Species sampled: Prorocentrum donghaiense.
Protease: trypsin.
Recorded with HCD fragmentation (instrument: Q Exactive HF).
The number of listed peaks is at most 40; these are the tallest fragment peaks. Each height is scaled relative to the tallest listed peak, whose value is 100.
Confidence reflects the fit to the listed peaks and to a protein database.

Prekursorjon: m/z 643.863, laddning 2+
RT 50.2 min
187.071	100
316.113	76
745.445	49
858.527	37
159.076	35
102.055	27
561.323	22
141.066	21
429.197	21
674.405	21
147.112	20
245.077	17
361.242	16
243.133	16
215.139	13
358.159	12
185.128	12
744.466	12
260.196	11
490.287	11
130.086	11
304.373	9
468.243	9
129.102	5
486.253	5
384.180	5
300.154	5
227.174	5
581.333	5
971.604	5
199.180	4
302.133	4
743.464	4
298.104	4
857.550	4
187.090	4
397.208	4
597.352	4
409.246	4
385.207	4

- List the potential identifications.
  GEELLALAETIK, 99%

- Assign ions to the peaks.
  Imm-E 102.055, y1-H2O 129.102, y1-NH3 130.086, y1 147.112, a2 159.076, internal-LA 185.128, b2 187.071, internal-LL-CO 199.180, internal-TI 215.139, internal-LL 227.174, internal-EL 243.133, y2 260.196, b3-H2O 298.104, internal-AET 302.133, b3 316.113, y3 361.242, internal-ALAE 385.207, b4 429.197, y4 490.287, y5 561.323, y6 674.405, y7 745.445, y8 858.527, y9 971.604